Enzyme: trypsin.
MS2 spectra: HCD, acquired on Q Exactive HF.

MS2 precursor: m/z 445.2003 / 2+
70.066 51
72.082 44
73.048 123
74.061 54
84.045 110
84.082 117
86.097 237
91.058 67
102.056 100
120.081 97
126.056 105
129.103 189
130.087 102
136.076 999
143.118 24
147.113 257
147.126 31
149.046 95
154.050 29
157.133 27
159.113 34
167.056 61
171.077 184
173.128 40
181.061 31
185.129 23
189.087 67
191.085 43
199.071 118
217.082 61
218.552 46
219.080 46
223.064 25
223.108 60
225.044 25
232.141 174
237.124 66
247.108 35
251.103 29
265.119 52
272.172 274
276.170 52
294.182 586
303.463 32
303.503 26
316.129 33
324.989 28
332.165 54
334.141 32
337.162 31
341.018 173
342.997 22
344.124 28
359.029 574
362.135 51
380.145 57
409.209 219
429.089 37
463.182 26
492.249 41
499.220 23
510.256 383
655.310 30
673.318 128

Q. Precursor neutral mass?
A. The neutral mass is 888.386 Da, from (m/z − 1.00728) × 2.

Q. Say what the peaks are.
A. 147.11 is y1+ +K; 294.18 is y2+ +F; 409.21 is y3+ +D; 510.26 is y4+ +T; 673.32 is y5+ +Y; 337.16 is y5++; 217.08 is b2+ +ES; 380.15 is b3+ +Y; 129.10 is y1-H2O+; 130.09 is y1-NH3+; 276.17 is y2-H2O+; 492.25 is y4-H2O+; 655.31 is y5-H2O+; 199.07 is b2-H2O+; 362.14 is b3-H2O+; 463.18 is b4-H2O+; 102.06 is a1+; 189.09 is a2+; 223.11 is int(SY-CO); 237.12 is int(YT-CO); 247.11 is int(YT-H2O); 251.10 is int(SY); 265.12 is int(YT); 74.06 is immonium T; 84.05 is immonium E-H2O; 84.08 is immonium K-NH3; 120.08 is immonium F; 136.08 is immonium Y

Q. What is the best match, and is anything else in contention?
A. ESYTDFK
Match confidence: almost certain
Other possibilities: none